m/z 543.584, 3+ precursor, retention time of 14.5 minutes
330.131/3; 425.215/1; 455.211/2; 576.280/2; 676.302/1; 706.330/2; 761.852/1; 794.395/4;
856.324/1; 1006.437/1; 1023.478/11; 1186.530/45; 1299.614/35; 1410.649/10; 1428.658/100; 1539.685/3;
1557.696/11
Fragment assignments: 794.40 is y6, 455.21 is y7²⁺ +D, 1186.53 is y9 +YN, 1299.61 is y10 +L, 1428.66 is y11 +E, 1557.70 is y12 +E, 330.13 is b3 +AEE, 1006.44 is y8-NH3, 1410.65 is y11-H2O, 1539.69 is y12-H2O
Hits:
  AEELYNDNSFDRR, near certain, 99%
Observed mass: 1627.730 Da; Residues whose order the peaks leave open: Y5-N6, N8-R13

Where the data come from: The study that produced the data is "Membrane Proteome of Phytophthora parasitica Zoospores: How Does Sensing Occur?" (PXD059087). Sample from Phytophthora nicotianae. Protein cleavage by trypsin. The spectra were recorded on timsTOF Pro.